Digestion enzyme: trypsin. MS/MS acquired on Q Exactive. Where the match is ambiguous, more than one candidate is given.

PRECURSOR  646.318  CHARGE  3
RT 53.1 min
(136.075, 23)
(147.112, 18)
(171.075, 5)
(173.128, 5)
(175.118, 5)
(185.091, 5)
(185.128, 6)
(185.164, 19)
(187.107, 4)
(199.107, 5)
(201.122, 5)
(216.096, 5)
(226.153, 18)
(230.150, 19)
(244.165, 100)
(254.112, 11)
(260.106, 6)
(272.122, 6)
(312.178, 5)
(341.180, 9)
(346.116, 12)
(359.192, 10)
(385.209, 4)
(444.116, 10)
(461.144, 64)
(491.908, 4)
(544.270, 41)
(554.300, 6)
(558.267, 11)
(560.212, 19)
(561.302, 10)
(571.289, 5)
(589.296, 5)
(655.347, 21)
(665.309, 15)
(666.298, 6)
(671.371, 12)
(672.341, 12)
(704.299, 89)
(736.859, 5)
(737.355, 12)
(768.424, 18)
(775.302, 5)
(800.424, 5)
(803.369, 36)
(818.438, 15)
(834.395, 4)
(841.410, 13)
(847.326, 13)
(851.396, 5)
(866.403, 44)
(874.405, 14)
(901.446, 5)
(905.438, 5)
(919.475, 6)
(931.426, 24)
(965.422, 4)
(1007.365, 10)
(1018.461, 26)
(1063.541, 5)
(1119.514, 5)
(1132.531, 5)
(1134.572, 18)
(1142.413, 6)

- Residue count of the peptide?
  Length: 19 residues.

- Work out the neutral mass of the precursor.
  1935.932 Da = 3 × (m/z − 1.00728).

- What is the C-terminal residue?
  Residue: lysine (K).

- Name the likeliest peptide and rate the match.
  TKPSSLGFTSGAVC[Carbamidomethyl]GQDPK, 0.99

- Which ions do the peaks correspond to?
  147.112 y1; 173.128 SL-CO internal; 185.091 PS internal; 199.107 b4-NH3^2; 201.122 SL internal; 216.096 SGA internal; 226.153 y2-H2O; 230.150 b2; 244.165 y2; 254.112 PSS-H2O internal; 260.106 VC[Carbamidomethyl] internal; 272.122 PSS internal; 341.180 y3-H2O; 346.116 C[Carbamidomethyl]GQ internal; 359.192 y3; 385.209 PSSL internal; 461.144 C[Carbamidomethyl]GQD internal; 544.270 y5; 589.296 PSSLGF internal; 671.371 b7; 704.299 y6; 800.424 b8-H2O; 803.369 y7; 818.438 b8; 874.405 y8; 919.475 b9; 931.426 y9; 1018.461 y10; 1063.541 b11; 1119.514 y11; 1134.572 b12